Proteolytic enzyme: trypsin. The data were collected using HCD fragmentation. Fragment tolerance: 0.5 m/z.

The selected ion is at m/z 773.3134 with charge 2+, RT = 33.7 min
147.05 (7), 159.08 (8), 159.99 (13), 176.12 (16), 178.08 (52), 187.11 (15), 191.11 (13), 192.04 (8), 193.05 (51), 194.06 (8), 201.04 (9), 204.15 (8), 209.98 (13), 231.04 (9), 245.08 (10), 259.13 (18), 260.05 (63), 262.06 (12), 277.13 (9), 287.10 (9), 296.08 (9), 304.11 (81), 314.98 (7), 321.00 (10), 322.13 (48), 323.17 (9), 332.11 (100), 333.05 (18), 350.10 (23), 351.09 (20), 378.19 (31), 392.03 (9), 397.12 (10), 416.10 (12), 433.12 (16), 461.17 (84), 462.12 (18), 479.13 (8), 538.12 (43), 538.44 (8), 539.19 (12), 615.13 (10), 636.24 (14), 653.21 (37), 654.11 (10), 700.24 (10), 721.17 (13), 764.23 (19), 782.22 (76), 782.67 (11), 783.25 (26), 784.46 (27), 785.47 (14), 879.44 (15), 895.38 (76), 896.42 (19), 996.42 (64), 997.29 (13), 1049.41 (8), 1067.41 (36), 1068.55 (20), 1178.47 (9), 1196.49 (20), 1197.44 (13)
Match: E[Carbamidomethyl]YEATLEDC[Carbamidomethyl]C[Carbamidomethyl]AK
Chance of being right: 0.75
Not ruled out: [Carbamidomethyl]-EYEATLEDC[Carbamidomethyl]C[Carbamidomethyl]AK, probability 0.10
Ions assigned for the first candidate: 147.05 -> y1; 378.19 -> y3; 538.12 -> y4; 653.21 -> y5; 782.22 -> y6; 895.38 -> y7; 996.42 -> y8; 1067.41 -> y9; 1196.49 -> y10; 350.10 -> b2; 479.13 -> b3; 636.24 -> y5-NH3; 1049.41 -> y9-H2O; 1178.47 -> y10-H2O; 332.11 -> b2-H2O; 461.17 -> b3-H2O; 159.08 -> a1; 322.13 -> a2; 462.12 -> b3-H2O 13C; 654.11 -> y5 13C; 896.42 -> y7 13C; 997.29 -> y8 13C; 1068.55 -> y9 13C; 1197.44 -> y10 13C